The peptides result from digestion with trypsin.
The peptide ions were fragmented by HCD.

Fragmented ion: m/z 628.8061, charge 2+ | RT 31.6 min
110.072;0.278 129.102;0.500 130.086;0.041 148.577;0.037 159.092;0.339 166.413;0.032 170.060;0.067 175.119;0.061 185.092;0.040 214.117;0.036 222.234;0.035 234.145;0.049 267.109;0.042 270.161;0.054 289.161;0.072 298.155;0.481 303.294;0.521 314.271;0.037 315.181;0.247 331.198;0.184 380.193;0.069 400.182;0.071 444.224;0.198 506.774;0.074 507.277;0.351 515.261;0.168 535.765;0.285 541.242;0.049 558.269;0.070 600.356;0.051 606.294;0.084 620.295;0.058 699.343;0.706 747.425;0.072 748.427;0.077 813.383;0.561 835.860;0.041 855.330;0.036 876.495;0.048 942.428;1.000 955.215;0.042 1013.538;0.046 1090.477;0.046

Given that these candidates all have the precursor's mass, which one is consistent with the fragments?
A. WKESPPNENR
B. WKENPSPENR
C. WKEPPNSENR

Candidate B.

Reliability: firm, 99%
Annotation: y8+ = 942.428, y6+ = 699.343, y7+ = 813.383, b2-NH3+ = 298.155, Imm-W = 159.092, y9++ = 535.765, b2+ = 315.181, b3+ = 444.224, y4+ = 515.261, y2+ = 289.161, b4+ = 558.269, y1+ = 175.119, p-NH3++ = 620.295, b4-NH3+ = 541.242, PS internal = 185.092